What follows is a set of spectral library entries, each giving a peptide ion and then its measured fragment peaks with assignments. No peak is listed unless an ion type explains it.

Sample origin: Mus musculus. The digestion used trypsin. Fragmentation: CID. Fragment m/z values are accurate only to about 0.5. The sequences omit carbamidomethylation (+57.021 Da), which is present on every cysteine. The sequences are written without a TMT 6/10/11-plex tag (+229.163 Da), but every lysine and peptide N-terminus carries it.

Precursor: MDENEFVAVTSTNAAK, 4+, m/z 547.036
376.24; 0.36 [y1]
377.23; 0.12 [y1 isotope]
410.63; 0.11 [y6++]
447.01; 0.43 [y2]
448.29; 0.12 [a2]
461.18; 0.16 [y7++]
498.18; 1.00 [b6++]
500.21; 0.19 [y3-H2O]
501.17; 0.25 [y3-NH3]
510.89; 0.21 [y8++]
518.39; 0.06 [y3]
583.36; 0.27 [b8++]
595.87; 0.25 [y10++]
632.81; 0.30 [b9++]
669.15; 0.09 [y11++]
683.51; 0.20 [b10++]
718.03; 0.08 [b11-H2O++]
848.26; 0.24 [b5]
995.15; 0.26 [b6]
Reliability: 0.99

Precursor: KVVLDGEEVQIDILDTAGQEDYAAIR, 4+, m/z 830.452
359.18; 0.34 [y3]
430.08; 0.29 [y4]
593.16; 0.22 [y5]
664.84; 0.21 [b8++]
708.56; 0.43 [y6]
778.46; 0.41 [b10++]
834.96; 0.37 [b11++]
837.11; 0.34 [y7]
838.19; 0.23 [y7 isotope]
892.46; 0.55 [b12++]
949.21; 0.97 [b13++]
1005.66; 1.00 [b14++]
1022.22; 0.96 [y9]
1023.25; 0.52 [y9 isotope]
1063.05; 0.23 [b15++]
1149.13; 0.50 [b17++]
1516.69; 0.31 [b24++]
Reliability: 0.99

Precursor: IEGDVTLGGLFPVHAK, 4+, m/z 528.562
390.95; 0.04 [y5++]
423.21; 0.17 [b6++ or y10+++]
464.47; 0.21 [y6++]
479.47; 0.23 [b7++]
501.21; 0.02 [a3]
507.91; 0.30 [b8++]
521.00; 0.08 [y7++]
536.44; 0.04 [b9++]
549.47; 0.35 [y8++]
578.00; 1.00 [y9++]
592.98; 0.14 [b10++]
634.50; 0.07 [y10++]
Reliability: 0.99

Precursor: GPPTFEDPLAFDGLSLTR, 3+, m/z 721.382
276.17; 0.10 [y2]
389.20; 0.18 [y3]
476.25; 0.41 [y4]
477.33; 0.05 [y4 isotope]
535.81; 0.34 [b8++]
586.41; 0.07 [y11-H2O++]
589.21; 0.04 [y5]
592.35; 0.32 [b9++]
595.42; 0.32 [y11++]
627.86; 1.00 [b10++]
646.21; 0.15 [y6]
647.13; 0.04 [y6 isotope]
652.88; 0.07 [y12++]
701.38; 0.48 [b11++]
715.30; 0.05 [p-H2O+++]
729.48; 0.05 [b5]
758.92; 0.04 [b12++]
761.31; 0.17 [y7]
787.46; 0.34 [b13++]
844.00; 0.69 [b14++]
858.26; 0.06 [b6]
887.57; 0.40 [b15++]
908.33; 0.37 [y8]
909.40; 0.07 [y8 isotope]
935.32; 0.22 [b16-H2O++ or b16-NH3++]
973.33; 0.26 [b7]
974.46; 0.05 [b7 isotope]
979.34; 0.10 [y9]
994.63; 0.26 [b17++]
1189.49; 0.04 [y11]
Reliability: 0.99